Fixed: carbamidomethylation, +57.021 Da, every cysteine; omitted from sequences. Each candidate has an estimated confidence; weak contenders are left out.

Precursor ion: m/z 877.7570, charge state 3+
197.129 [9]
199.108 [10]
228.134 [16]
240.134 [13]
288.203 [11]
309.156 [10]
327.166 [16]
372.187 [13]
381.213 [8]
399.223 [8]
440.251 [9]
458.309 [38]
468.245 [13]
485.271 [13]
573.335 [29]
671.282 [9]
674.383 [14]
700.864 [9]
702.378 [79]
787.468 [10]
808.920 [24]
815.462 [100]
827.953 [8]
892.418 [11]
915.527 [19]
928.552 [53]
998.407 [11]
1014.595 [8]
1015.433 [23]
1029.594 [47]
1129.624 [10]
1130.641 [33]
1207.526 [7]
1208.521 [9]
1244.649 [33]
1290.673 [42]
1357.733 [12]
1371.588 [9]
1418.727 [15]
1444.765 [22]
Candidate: GSLNLDDEGNPTQCTTLIEDGILR
Est. probability: 99%
Next best: n/a
Theoretical neutral mass: 2630.2494 Da
Explained intensity: 75%
Cleavages seen: 13 of 23
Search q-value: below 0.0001
Protein: Metalloprotease TldD (tldD, Q0KCK6)
Species: Cupriavidus necator
Observed mass: 2630.249 Da
Residues the ladder does not order: G1-N4, D6-N10, P11-T12, G21-I22, L23-R24
Assigned peaks: PT internal at 199.108 | LN internal at 228.134 | b3-H2O at 240.134 | y2 at 288.203 | PTQ-H2O internal at 309.156 | PTQ internal at 327.166 | b4 at 372.187 | DGIL internal at 399.223 | y4 at 458.309 | b5-NH3 at 468.245 | b5 at 485.271 | y5 at 573.335 | y12-H2O++ at 700.864 | y6 at 702.378 | y14++ at 808.920 | y7 at 815.462 | y8 at 928.552 | b10-NH3 at 998.407 | b10 at 1015.433 | y9 at 1029.594 | y10 at 1130.641 | y11 at 1290.673 | y12 at 1418.727

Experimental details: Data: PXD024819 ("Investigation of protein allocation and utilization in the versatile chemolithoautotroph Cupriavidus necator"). Sample source (organism): Cupriavidus necator H16. The sample: strain: H16 (DSM 428); genome: GCA_000009285.2; material: whole cells; setting: chemostat steady state; medium: minimal medium, ammonium limitation (fructose carbon source); dilution rate: 0.20 per hour. Digestion enzyme: trypsin. Acquisition details: instrument Q Exactive HF, fragmentation HCD.